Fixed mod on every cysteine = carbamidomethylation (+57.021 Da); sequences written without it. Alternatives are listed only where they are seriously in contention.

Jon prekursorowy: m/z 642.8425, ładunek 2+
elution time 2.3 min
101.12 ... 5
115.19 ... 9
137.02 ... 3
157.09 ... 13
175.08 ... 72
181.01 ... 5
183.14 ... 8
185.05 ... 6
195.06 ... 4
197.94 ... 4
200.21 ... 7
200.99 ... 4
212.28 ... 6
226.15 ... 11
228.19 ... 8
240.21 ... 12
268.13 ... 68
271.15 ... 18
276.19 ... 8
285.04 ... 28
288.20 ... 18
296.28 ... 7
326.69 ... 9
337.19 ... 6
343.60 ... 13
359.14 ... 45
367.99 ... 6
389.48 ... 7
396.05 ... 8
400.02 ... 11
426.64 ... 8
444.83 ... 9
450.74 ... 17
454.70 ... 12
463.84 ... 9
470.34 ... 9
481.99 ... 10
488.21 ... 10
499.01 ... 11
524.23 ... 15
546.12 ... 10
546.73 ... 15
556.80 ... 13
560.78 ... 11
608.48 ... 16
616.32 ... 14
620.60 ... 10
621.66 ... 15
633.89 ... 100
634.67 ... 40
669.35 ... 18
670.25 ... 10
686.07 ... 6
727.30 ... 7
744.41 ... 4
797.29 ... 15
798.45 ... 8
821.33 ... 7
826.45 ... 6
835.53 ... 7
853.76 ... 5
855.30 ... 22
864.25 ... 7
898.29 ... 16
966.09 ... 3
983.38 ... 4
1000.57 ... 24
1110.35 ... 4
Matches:
1. QRQQQQEALR, probability 0.99
Modifications: none | Calculated mass: 1283.6694 Da | Explained intensity: 55%
Marked peaks:
* 101.12 = a1
* 157.09 = y1-H2O
* 175.08 = y1
* 268.13 = b2-NH3
* 271.15 = y2-NH3
* 285.04 = b2
* 288.20 = y2
* 359.14 = y3
* 396.05 = b3-NH3
* 463.84 = b7^2
* 470.34 = y4-H2O
* 488.21 = y4
* 524.23 = b4-NH3
* 616.32 = y5
* 633.89 = parent-H2O^2
* 669.35 = b5
* 670.25 = b5 iso1
* 727.30 = y6-NH3
* 744.41 = y6
* 797.29 = b6
* 798.45 = b6 iso1
* 983.38 = y8-NH3
* 1000.57 = y8
* 1110.35 = b9

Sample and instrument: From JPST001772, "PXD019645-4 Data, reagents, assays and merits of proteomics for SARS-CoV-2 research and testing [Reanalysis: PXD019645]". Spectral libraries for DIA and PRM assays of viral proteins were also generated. Proteolysis: trypsin. The instrument in this experiment was Orbitrap Fusion Lumos. Expect fragment mass errors of up to 0.5 m/z.